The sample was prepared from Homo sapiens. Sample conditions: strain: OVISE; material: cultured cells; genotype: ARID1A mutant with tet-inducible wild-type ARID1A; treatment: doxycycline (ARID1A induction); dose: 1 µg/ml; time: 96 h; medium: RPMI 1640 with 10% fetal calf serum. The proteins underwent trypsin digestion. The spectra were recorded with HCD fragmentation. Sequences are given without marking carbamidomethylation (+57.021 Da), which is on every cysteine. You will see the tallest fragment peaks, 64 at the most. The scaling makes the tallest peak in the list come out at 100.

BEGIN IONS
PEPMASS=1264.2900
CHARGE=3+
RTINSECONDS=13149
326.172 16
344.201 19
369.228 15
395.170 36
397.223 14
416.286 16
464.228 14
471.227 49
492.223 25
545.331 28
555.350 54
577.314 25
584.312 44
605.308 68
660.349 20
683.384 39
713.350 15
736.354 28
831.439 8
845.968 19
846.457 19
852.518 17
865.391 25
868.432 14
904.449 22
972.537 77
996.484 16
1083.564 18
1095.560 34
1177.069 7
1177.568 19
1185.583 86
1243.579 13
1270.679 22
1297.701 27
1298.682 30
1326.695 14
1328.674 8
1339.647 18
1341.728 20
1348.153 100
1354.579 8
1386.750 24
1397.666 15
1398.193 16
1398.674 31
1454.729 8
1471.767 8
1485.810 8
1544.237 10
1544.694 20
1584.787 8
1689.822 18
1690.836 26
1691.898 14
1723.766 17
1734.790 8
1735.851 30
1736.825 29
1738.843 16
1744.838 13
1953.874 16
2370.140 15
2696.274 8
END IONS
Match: EPWPLMELVPLDPENGQTSGEEAGLQPSKDEGVLK at M+1 (prob. 80%); alternatively EPWPLMELVPLDPEN[Deamidated]GQTSGEEAGLQPSKDEGVLK (prob. 5%)
From protein: Ribosomal protein S6 kinase alpha-1 (RPS6KA1, Q15418)
Location: 8-42
Taxon: Homo sapiens
Measured neutral mass: 3789.848 Da (M+1 peak)
What each peak is for the leading candidate:
y26^2	1348.153
y23^2	1185.583
y9	972.537
b5-H2O	605.308
internal PLME	471.227
internal PLMEL	584.312
b3-H2O	395.170
b9	1095.560
y5	545.331
b6-H2O	736.354
b4-H2O	492.223
b7-H2O	865.391
y12	1270.679
y13	1341.728
y6	660.349
y23-NH3^2 13C	1177.568
y26-NH3^2	1339.647
y10-NH3	1083.564
internal PLD	326.172
y4	416.286
b8	996.484
y27^2	1397.666
y23	2370.140
internal WPL	397.223
y23-NH3^2	1177.069